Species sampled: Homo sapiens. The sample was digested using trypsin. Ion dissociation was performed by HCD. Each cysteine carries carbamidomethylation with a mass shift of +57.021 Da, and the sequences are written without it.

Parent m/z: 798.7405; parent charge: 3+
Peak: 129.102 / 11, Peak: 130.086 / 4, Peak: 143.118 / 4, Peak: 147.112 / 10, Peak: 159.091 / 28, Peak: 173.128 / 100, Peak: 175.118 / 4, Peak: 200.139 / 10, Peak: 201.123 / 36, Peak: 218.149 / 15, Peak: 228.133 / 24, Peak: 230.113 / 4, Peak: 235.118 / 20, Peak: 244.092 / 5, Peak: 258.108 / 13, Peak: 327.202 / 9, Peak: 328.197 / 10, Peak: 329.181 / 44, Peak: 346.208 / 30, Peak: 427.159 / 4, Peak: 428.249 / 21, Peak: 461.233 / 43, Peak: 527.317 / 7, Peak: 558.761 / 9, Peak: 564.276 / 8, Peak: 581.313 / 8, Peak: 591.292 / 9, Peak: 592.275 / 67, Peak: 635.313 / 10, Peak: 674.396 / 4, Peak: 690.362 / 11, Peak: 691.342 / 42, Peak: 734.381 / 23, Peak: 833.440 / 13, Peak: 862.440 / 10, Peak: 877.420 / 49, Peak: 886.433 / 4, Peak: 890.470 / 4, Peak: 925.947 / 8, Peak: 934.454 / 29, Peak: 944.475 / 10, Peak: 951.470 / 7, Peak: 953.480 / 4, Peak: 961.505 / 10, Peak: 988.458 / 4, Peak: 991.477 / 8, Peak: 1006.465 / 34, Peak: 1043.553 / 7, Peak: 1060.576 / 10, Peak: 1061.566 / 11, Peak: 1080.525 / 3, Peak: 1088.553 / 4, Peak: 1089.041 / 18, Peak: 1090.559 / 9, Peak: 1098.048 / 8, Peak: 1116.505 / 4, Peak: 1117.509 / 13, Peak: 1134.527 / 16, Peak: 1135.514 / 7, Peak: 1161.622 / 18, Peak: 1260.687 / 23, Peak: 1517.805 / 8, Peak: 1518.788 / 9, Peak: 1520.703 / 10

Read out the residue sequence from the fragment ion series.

The uncharged mass of the precursor at m/z 798.7405 (3+) is 2393.200 Da.

From a start of water plus a proton (19.018), the y ions read from the C-terminal end:
y1 147.112: +128.094 = K
y2 218.149: +71.037 = A
y3 346.208: +128.059 = Q
y4 461.233: +115.025 = tentatively D
y5 592.275: +131.042 = M
y6 691.342: +99.067 = V
y7 877.420: +186.078 = W
y8 1006.465: +129.045 = E
y9 1134.527: +128.062 = Q
y ion 1520.703: +386.176 = an unread stretch
End of the y ladder to MH+: 873.50 = an unread stretch

Starting from a proton (1.007), the b series reads from the N-terminus:
b2 201.123: +200.116 = a gap, perhaps L/I + S, or T + V
b3 329.181: +128.058 = Q
b4 428.249: +99.068 = V
b5 527.317: +99.068 = V
b ion 1161.622: +634.305 = an unread stretch
b ion 1260.687: +99.065 = V
b ion 1517.805: +257.118 = a gap, perhaps A + W, or E + K, or E + Q

Joining the ladders at b 527.317 and y 1520.703: 347.19 = an unread stretch
Joining the ladders at b 1161.622 and y 1520.703: 287.11 = a gap, perhaps T + W

That gives [200.116]QVV[347.19][287.11]VQEWVM[115.025]QAK; these steps do not settle the rest.

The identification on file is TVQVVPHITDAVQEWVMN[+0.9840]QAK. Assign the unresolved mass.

TV accounts for the 200.116 gap (calc. 200.116).
PHI accounts for the 347.19 gap (calc. 347.196).
TDA accounts for the 287.11 gap (calc. 287.112).
N[+0.9840] accounts for the 115.025 gap (calc. 115.027).
Its calculated mass is 2393.205 Da, and the precursor gives 2393.200.

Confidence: secure
Fragment ions:
129.102: y_1-18
130.086: y_1-17
147.112: y_1
159.091: imm W
173.128: a_2
200.139: y_2-18
201.123: b_2
218.149: y_2
228.133: int. VQ
230.113: int. QE-28
235.118: int. PH
244.092: int. N[+0.9840]Q
258.108: int. QE
327.202: int. VQV
328.197: y_3-18
329.181: b_3
346.208: y_3
428.249: b_4
461.233: y_4
527.317: b_5
558.761: y_9-18^2
564.276: int. PHITD
581.313: b_11^2
592.275: y_5
635.313: int. PHITDA
691.342: y_6
877.420: y_7
925.947: y_16-17^2
934.454: y_16^2
988.458: y_8-18
1006.465: y_8
1080.525: b_19-17^2
1088.553: y_19-18^2
1089.041: b_19^2
1116.505: y_9-18
1134.527: y_9
1161.622: b_11
1260.687: b_12
1517.805: b_14
1520.703: y_13